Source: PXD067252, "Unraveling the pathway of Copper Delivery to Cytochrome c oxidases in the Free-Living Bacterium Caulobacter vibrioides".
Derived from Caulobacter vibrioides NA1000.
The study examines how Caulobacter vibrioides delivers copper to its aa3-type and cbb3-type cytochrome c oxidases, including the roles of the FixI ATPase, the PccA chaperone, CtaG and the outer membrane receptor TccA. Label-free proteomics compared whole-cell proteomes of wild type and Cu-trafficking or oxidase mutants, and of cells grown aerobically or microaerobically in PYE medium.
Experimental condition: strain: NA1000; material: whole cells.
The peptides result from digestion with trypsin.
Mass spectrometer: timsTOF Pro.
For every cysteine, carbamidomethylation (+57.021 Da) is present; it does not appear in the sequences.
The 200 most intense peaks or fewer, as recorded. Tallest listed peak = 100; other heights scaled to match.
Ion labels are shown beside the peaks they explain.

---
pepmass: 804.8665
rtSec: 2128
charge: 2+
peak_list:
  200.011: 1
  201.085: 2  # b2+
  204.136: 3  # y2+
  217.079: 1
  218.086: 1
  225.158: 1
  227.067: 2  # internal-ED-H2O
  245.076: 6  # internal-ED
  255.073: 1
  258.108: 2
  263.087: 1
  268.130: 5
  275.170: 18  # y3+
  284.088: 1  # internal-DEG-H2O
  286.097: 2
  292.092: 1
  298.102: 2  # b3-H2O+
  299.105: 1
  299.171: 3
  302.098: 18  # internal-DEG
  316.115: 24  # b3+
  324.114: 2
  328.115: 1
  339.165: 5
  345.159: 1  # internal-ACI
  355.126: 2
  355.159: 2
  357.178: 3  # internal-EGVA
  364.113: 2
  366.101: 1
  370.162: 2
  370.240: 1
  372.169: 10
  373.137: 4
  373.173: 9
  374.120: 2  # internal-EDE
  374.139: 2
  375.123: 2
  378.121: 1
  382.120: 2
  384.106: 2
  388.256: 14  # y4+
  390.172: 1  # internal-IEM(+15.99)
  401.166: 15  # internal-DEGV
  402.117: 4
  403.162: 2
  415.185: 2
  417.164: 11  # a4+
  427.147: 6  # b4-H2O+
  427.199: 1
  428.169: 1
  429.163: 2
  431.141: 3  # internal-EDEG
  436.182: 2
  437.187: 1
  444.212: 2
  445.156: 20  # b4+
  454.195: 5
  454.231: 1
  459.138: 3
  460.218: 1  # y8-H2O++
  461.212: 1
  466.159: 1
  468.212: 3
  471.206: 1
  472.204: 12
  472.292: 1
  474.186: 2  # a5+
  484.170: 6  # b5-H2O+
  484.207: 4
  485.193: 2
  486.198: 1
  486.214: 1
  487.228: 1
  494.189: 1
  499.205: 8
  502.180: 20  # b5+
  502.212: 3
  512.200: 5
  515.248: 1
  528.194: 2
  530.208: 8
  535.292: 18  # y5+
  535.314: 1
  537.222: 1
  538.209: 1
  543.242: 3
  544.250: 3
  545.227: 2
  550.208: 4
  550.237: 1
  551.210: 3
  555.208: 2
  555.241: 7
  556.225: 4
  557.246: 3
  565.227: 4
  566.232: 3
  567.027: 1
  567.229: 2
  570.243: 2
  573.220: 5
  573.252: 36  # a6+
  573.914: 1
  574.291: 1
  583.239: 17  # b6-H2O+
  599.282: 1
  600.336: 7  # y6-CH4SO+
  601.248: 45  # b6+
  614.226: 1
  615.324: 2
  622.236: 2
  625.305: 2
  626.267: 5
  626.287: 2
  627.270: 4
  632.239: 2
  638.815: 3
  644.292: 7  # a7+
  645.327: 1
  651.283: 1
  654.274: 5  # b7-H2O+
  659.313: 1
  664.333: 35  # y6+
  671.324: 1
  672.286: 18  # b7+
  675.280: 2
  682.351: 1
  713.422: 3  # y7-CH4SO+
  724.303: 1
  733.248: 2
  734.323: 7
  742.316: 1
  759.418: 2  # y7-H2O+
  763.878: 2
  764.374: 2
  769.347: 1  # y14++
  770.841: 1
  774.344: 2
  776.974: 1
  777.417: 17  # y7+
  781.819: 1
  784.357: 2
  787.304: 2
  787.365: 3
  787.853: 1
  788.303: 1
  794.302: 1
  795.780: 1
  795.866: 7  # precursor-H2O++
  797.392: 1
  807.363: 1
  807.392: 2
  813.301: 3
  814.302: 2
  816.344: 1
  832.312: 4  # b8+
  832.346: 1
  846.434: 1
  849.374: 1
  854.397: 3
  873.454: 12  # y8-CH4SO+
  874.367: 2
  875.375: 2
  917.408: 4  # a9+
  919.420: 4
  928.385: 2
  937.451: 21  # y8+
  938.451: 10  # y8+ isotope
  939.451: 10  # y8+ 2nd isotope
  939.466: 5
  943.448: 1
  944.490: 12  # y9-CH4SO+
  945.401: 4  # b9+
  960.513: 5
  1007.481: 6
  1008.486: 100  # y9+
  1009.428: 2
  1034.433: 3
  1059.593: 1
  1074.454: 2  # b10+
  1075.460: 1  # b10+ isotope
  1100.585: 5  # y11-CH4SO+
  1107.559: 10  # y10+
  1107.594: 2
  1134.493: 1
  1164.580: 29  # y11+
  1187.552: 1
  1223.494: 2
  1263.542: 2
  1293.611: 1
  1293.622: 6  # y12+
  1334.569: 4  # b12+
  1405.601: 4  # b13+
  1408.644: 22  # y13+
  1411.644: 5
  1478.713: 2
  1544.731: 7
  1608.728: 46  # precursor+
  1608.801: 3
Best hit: AEDEGVACIEM(+15.99)IAGK
Confidence in the match: confident, 99%
Precursor mass error: +0.8 ppm | Bonds covered: 13 of 14 | Observed mass: 1607.718 Da